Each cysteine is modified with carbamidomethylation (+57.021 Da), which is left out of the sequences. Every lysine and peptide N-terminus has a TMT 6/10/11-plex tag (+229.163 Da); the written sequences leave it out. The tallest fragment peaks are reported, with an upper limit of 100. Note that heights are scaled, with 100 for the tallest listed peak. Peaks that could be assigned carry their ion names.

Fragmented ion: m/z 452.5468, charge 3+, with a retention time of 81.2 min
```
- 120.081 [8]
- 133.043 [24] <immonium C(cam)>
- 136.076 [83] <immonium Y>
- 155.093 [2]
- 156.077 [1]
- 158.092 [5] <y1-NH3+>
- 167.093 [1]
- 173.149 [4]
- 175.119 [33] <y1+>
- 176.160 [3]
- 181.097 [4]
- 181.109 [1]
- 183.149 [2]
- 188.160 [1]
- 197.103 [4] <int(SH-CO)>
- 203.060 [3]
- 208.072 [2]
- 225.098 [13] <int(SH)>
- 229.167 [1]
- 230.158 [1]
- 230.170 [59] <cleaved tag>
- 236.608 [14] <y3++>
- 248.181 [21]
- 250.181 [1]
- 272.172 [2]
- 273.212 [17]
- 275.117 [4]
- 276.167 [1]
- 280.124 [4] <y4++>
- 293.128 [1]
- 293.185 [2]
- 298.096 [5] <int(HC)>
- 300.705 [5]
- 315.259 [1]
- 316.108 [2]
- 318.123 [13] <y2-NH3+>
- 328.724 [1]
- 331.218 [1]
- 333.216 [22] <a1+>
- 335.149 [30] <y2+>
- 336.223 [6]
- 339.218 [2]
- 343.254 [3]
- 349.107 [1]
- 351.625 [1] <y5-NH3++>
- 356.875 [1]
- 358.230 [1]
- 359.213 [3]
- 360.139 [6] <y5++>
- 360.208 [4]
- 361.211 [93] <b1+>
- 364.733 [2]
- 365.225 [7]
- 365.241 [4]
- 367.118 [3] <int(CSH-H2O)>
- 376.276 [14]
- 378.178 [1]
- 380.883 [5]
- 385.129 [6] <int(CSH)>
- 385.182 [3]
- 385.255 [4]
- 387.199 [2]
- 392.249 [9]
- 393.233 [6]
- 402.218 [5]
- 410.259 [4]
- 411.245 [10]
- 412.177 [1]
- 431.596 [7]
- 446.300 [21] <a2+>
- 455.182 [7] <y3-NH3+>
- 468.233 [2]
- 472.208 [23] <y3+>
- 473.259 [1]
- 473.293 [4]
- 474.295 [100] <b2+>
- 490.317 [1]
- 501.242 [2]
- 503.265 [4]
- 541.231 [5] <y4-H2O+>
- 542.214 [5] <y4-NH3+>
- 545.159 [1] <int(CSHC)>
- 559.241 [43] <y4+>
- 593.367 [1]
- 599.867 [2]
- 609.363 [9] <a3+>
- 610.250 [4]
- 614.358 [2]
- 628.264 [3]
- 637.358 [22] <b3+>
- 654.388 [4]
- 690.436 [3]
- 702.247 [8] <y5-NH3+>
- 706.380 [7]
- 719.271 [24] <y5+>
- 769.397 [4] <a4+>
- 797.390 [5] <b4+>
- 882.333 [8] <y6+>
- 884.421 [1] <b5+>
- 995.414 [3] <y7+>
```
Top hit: MIYCSHCR (prob. 99%)
PTMs: only the fixed ones
Theoretical neutral mass: 1354.6147 Da
Precursor mass error: +2.8 ppm
Intensity explained: 74%
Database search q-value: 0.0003
Protein match: Glypican-4 (GPC4, O75487)
Organism: Homo sapiens
Observed mass: 1354.619 Da
Residues the ladder does not order: none

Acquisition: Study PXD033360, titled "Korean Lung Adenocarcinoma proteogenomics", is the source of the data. Taxonomy: Homo sapiens. Conditions of this sample: material: lung tissue; clinical group: never-smoker lung adenocarcinoma without EGFR or ALK alteration; extract: tryptic peptides, high-pH reversed-phase fraction, global proteome; fraction: 10. The proteins had been digested by trypsin. The spectra come from Q Exactive, and fragmentation was by HCD.